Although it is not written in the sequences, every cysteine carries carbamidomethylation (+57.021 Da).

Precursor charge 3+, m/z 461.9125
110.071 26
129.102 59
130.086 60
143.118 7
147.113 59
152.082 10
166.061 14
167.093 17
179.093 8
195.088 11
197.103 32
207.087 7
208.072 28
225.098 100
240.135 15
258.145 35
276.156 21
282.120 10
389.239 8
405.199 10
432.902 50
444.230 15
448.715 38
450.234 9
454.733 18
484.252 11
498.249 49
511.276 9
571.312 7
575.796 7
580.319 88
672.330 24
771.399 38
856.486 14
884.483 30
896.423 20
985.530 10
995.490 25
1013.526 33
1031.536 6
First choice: SHGISREEVIEK
Chance of being right: 99%
Other candidates: nothing close
Molecular formula: C58H98N18O21; Error: +0.2 ppm; Backbone bonds with an ion: 7 of 11; Peptide ends: one end was not made by the enzyme; Order not shown by the fragments: I4-E8
Matched peaks: 225.098 = b2; 580.319 = y10++; 130.086 = y1-NH3; 147.113 = y1; 129.102 = y1-H2O; 432.902 = y11+++; 498.249 = b9++; 448.715 = b8++; 258.145 = y2-H2O; 197.103 = a2; 884.483 = y7-H2O; 110.071 = imm(H); 995.490 = b9; 276.156 = y2; 896.423 = b8; 167.093 = int HG-CO; 195.088 = int HG; 282.120 = b3; 389.239 = y3; 571.312 = y10-H2O++; 207.087 = b2-H2O

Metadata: Proteolytic enzyme: trypsin. Acquired on Orbitrap Exploris 480 with HCD.